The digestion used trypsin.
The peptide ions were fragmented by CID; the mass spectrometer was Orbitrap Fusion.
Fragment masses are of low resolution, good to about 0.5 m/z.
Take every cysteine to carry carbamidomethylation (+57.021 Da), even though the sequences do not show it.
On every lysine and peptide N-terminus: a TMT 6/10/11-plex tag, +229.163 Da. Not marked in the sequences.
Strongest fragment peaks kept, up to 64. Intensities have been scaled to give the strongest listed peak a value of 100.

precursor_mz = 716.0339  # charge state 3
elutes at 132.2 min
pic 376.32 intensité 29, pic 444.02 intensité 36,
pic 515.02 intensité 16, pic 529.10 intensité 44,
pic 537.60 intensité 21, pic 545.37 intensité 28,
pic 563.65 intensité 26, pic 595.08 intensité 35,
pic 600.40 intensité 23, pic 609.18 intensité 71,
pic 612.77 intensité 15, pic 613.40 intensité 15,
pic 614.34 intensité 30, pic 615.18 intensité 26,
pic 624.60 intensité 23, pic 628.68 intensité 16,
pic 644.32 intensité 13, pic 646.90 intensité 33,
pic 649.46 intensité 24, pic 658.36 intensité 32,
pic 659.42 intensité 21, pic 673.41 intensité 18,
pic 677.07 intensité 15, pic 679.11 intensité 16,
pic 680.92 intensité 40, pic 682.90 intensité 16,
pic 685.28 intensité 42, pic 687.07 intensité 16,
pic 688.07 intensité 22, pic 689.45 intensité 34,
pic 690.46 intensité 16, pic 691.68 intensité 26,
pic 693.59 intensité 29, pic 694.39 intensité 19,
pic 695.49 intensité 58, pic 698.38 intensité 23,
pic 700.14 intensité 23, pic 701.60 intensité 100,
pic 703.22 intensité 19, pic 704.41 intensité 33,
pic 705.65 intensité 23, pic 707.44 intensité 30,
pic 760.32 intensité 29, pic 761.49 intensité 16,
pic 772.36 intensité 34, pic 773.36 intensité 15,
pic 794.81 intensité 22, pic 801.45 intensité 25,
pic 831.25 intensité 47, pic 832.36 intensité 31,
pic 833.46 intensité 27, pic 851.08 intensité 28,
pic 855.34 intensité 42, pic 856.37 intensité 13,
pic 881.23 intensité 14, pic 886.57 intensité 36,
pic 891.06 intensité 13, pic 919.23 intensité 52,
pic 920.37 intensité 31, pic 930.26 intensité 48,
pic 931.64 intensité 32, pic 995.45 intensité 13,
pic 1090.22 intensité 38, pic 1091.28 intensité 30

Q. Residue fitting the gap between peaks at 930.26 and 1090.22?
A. The residue matching the gap of 159.96 is cysteine (C) with carbamidomethylation, residue mass 160.03.

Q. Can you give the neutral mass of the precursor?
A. 2145.080 Da = 3 × (m/z − 1.00728).

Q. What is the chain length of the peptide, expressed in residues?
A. It has 18 residues.

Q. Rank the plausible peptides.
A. {"AEDGGIFHCVASNIASIR": 0.99}

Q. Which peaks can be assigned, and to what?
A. 609.18 is b9++, 614.34 is y11++, 658.36 is b10++, 688.07 is y12++, 693.59 is b11++, 760.32 is y7, 761.49 is y7 iso1, 801.45 is y15++, 831.25 is y8, 832.36 is y8 iso1, 851.08 is b14++, 886.57 is b15++, 919.23 is b7, 920.37 is b7 iso1, 930.26 is y9, 1090.22 is y10, 1091.28 is y10 iso1

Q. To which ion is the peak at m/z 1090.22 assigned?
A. At m/z 1090.22 the ion is y10, which denotes the last 10 residues (CVASNIASIR), charge 1+.